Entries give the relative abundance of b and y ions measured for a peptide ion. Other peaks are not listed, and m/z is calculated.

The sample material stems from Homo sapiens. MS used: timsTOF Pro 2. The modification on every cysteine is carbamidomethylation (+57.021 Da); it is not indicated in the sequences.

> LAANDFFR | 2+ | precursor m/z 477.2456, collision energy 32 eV
322.187 [100] [y2]
469.256 [64] [y3]
584.283 [60] [y4]
698.326 [97] [y5]
769.363 [65] [y6]
840.400 [25] [y7]

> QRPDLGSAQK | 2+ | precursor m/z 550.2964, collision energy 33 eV
382.220 [70] [b3]
433.241 [45] [y4]
490.262 [45] [y5]
497.247 [61] [b4]
603.346 [47] [y6]
610.331 [37] [b5]
667.352 [55] [b6]
718.373 [71] [y7]
754.384 [34] [b7]
815.426 [32] [y8]
825.421 [100] [b8]
953.480 [33] [b9]

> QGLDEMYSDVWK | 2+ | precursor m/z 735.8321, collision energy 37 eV
299.171 [32] [b3]
333.192 [71] [y2]
432.261 [100] [y3]
543.241 [15] [b5]
547.287 [40] [y4]
634.320 [50] [y5]
674.281 [28] [b6]
797.383 [81] [y6]
837.345 [36] [b7]
924.377 [19] [b8]
928.423 [28] [y7]
1039.404 [7] [b9]
1057.466 [38] [y8]
1138.472 [32] [b10]
1172.493 [36] [y9]
1285.577 [54] [y10]

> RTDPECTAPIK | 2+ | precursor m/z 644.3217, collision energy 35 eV
260.197 [85] [y2]
373.183 [100] [b3]
599.278 [30] [b5]
860.357 [75] [b7]
915.460 [92] [y8]
931.394 [41] [b8]
1028.447 [81] [b9]
1141.531 [66] [b10]

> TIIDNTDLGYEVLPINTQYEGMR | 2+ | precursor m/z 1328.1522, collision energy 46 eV
363.181 [22] [y3]
655.287 [78] [y5]
658.341 [91] [b6]
783.345 [26] [y6]
884.393 [100] [y7]
886.452 [67] [b8]
943.473 [25] [b9]
998.436 [47] [y8]
1106.536 [67] [b10]
1208.573 [70] [y10]
1235.579 [23] [b11]
1321.657 [34] [y11]
1334.647 [54] [b12]

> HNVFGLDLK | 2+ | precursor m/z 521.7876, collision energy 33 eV
252.109 [100] [b2]
375.224 [45] [y3]
488.308 [70] [y4]
498.246 [43] [b4]
545.329 [91] [y5]
555.267 [85] [b5]
692.398 [36] [y6]
783.378 [28] [b7]
791.466 [25] [y7]
896.462 [45] [b8]
905.509 [58] [y8]

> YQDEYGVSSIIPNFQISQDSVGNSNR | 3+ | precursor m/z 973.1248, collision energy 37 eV
292.129 [91] [b2]
376.194 [76] [y3]
490.237 [88] [y4]
536.199 [71] [b4]
547.258 [71] [y5]
699.262 [56] [b5]
733.359 [61] [y7]
756.284 [77] [b6]
783.369 [62] [y14++]
831.895 [88] [y15++]
848.386 [100] [y8]
855.352 [97] [b7]
888.437 [90] [y16++]
942.384 [30] [b8]
976.444 [38] [y9]
1029.416 [97] [b9]
1032.011 [52] [y19++]
1063.476 [65] [y10]
1142.500 [81] [b10]
1176.560 [83] [y11]
1255.584 [55] [b11]
1304.619 [58] [y12]
1313.623 [55] [y24++]
1613.748 [81] [b14]

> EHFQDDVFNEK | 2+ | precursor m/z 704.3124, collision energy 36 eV
267.109 [27] [b2]
390.198 [61] [y3]
414.177 [89] [b3]
537.267 [69] [y4]
542.236 [5] [b4]
636.335 [100] [y5]
657.263 [39] [b5]
751.362 [87] [y6]
772.290 [59] [b6]
866.389 [34] [y7]
871.358 [28] [b7]
994.448 [56] [y8]
1018.427 [54] [b8]
1132.469 [12] [b9]
1141.516 [55] [y9]
1261.512 [6] [b10]
1278.575 [13] [y10]

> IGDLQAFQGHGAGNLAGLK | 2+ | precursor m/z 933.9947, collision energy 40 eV
260.197 [85] [y2]
388.255 [90] [y4]
598.320 [27] [b6]
672.404 [57] [y7]
743.441 [100] [y8]
800.462 [59] [y9]
873.446 [13] [b8]
937.521 [58] [y10]
994.543 [62] [y11]
1122.601 [56] [y12]
1269.670 [80] [y13]
1340.707 [76] [y14]
1366.650 [12] [b14]

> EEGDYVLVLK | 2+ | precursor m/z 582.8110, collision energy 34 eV
260.197 [88] [y2]
359.265 [51] [y3]
472.349 [57] [y4]
571.418 [100] [y5]
734.481 [39] [y6]
806.357 [52] [b7]
849.508 [42] [y7]
906.529 [66] [y8]
1035.572 [73] [y9]

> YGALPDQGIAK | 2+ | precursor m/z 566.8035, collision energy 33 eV
221.092 [68] [b2]
292.129 [64] [b3]
388.255 [58] [y4]
516.314 [34] [y5]
617.293 [29] [b6]
631.341 [42] [y6]
728.394 [100] [y7]
802.373 [38] [b8]
841.478 [43] [y8]
912.515 [19] [y9]
969.536 [18] [y10]